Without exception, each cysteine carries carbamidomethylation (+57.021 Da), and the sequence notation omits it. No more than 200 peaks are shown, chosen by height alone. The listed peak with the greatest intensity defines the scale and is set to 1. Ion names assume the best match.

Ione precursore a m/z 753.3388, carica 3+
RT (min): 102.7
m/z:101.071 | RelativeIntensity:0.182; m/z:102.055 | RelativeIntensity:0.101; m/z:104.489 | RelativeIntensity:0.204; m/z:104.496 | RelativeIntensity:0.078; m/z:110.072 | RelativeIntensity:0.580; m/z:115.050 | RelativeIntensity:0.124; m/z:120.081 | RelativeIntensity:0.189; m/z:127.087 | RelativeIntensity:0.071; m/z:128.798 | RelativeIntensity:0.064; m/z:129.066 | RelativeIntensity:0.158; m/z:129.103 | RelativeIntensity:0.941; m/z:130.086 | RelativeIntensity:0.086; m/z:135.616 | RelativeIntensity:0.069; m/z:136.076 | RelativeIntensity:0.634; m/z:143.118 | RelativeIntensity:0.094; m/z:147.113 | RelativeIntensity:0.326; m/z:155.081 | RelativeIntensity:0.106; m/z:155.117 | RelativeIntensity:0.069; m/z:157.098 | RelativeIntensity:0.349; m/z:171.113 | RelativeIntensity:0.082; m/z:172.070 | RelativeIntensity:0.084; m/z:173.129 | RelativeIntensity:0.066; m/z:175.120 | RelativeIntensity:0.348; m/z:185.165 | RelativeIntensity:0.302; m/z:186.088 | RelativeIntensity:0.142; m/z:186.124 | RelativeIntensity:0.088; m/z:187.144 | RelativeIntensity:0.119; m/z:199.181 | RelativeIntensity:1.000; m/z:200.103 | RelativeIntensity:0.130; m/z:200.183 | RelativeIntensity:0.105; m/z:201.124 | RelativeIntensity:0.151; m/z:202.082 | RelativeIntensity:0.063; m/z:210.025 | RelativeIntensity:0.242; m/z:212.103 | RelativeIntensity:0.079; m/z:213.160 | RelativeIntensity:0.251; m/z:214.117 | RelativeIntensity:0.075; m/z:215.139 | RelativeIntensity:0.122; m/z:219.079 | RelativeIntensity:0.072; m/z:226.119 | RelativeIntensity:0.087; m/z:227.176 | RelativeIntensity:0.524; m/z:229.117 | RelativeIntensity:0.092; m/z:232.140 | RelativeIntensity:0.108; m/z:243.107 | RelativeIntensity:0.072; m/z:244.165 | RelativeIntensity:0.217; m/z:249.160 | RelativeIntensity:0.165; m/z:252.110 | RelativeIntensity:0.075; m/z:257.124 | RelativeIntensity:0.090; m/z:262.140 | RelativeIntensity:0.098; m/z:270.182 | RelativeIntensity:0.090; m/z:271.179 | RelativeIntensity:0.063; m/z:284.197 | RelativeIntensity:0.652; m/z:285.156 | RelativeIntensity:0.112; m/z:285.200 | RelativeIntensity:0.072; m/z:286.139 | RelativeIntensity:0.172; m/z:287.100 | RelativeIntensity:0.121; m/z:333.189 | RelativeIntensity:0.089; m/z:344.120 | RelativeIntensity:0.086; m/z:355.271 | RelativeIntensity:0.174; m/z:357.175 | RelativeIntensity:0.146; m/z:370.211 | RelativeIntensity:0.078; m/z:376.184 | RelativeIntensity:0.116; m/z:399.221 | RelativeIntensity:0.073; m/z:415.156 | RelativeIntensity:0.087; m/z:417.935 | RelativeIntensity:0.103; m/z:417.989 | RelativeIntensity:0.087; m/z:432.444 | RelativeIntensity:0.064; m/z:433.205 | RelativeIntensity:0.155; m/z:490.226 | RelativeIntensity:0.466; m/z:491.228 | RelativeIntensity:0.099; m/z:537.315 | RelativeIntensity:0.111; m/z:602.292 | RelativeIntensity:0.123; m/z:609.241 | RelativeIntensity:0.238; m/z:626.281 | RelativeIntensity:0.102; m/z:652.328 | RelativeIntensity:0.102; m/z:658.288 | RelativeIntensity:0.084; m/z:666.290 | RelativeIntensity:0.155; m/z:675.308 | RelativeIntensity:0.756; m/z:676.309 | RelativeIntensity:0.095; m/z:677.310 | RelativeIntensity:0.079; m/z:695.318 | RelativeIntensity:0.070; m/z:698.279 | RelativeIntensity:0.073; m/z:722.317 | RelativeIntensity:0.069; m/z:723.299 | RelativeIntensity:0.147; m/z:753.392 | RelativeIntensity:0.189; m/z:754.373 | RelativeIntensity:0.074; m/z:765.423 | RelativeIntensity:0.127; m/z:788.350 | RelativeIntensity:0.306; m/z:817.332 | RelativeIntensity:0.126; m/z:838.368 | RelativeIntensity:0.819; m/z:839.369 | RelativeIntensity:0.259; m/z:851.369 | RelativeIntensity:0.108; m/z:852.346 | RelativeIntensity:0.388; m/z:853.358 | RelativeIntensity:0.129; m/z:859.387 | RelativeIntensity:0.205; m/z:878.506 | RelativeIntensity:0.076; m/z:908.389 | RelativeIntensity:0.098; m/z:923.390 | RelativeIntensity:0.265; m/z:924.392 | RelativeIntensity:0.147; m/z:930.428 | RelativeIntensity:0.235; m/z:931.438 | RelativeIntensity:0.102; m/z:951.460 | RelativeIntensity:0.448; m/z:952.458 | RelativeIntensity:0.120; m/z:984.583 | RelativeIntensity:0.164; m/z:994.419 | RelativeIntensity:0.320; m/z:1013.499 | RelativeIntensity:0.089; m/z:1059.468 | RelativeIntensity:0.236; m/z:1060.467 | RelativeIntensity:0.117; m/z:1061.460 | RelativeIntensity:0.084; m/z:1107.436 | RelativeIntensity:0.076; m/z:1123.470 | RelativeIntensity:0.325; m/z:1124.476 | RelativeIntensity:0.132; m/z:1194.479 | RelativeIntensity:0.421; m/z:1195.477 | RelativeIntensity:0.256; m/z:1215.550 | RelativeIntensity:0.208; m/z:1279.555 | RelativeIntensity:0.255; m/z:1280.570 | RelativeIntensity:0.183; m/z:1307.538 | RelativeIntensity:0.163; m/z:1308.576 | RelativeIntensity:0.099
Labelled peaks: 147.113 y1 +K, 262.140 y2 +D, 376.184 y3 +N, 433.205 y4 +G, 490.226 y5 +G, 675.308 y7 +GQ, 838.368 y8 +Y, 951.460 y9 +L, 677.310 y20+++, 115.050 b2 +GG, 344.120 b4 +ND, 723.299 b7 +ELH, 908.389 b10 +GGA, 1194.479 b13 +GND, 129.103 y1-H2O, 130.086 y1-NH3, 658.288 y7-NH3, 186.088 internal GGA, 243.107 internal AGN, 252.110 internal HGG, 287.100 internal GND, 101.071 Imm-Q, 102.055 Imm-E, 110.072 Imm-H, 136.076 Imm-Y, 491.228 y5 isotope, 676.309 y7 isotope, 839.369 y8 isotope, 952.458 y9 isotope, 1195.477 b13 isotope
Possible peptides:
  GGNDELHGGAGNDILYGQGGNDK	near certain
Chemical formula: C92H140N30O37 | Calculated mass: 2256.9996 Da | Precursor mass error: -2.2 ppm | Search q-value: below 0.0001 | From protein: Type I secretion C-terminal target domain protein, VC_A0849 subclass family (L490_0941, A0ABR4RGS8) | Protein's organism: Bordetella bronchiseptica | Precursor neutral mass: 2256.995 Da
Probably co-isolated: LIGVEAAGEGM[+15.9949]ETGR [z=2] - 175.120 y1, 227.176 b2, 232.140 y2, 284.197 b3, 333.189 y3, 666.290 y6, 923.390 y9, 1123.470 y11, 1279.555 y13

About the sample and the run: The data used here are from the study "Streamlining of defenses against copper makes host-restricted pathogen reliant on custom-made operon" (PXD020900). The analysed material came from Bordetella bronchiseptica. Sample details: material: cells; medium: Stainer-Scholte medium. Digest: trypsin. Data were collected on Q Exactive.